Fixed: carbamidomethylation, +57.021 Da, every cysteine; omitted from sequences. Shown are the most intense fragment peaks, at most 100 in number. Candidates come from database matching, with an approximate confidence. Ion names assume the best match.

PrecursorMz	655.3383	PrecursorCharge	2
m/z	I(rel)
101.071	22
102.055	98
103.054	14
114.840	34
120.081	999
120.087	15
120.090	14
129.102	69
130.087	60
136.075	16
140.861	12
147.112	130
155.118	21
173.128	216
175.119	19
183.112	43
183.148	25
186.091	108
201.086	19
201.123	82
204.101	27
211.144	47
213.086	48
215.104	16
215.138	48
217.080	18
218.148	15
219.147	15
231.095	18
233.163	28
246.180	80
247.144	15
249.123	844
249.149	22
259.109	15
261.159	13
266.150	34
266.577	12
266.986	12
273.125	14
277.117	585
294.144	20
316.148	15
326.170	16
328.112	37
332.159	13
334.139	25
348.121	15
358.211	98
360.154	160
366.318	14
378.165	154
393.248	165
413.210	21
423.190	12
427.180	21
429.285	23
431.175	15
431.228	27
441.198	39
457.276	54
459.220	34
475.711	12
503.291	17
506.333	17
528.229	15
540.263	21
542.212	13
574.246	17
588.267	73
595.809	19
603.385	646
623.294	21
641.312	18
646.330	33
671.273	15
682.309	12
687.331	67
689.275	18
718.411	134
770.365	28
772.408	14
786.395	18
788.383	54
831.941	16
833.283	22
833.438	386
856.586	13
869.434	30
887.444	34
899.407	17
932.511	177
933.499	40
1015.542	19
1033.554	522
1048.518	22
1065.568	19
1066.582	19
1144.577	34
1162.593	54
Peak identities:
mz,ion
147.112,y1
246.180,y2
393.248,y3
506.333,y4
603.385,y5
718.411,y6
833.438,y7
932.511,y8
1033.554,y9
1162.593,y10
277.117,b2
378.165,b3
129.102,y1-H2O
130.087,y1-NH3
1015.542,y9-H2O
1144.577,y10-H2O
259.109,b2-H2O
360.154,b3-H2O
459.220,b4-H2O
574.246,b5-H2O
689.275,b6-H2O
899.407,b8-H2O
249.123,a2
646.330,p-H2O 2+
173.128,internal TV-CO
183.112,internal TV-H2O
183.148,internal PL-CO
201.123,internal TV
211.144,internal PL
213.086,internal DP
215.104,internal VD
219.147,internal FV-CO
231.095,internal ET
233.163,internal LF-CO
247.144,internal FV
261.159,internal LF
316.148,internal TVD
326.170,internal DPL
328.112,internal DDP
358.211,internal PLF
427.180,internal VDDP
431.175,internal TVDD
441.198,internal DDPL
102.055,imm. E
120.081,imm. F
Interpretation: FETVDDPLFVK, probability 99%
Theoretical neutral mass: 1308.6602 Da
Mass error: +1.4 ppm
Matched intensity: 82%
Bonds covered: 10 of 10
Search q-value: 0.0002
Precursor neutral mass: 1308.662 Da
Order not shown by the fragments: none

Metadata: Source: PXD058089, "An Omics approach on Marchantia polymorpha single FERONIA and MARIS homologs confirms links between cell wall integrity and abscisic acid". This sample is of Marchantia polymorpha origin. Recorded for this sample: run type: fraction series; material: thallus with rhizoids; pooled conditions: Tak-1, Tak-2, Mpfer-1, Mpmri-1; extract: strong cation exchange fractionation; fraction: SCX fraction 5. The enzyme used for digestion was trypsin. Run on Q Exactive Plus, fragmented with HCD.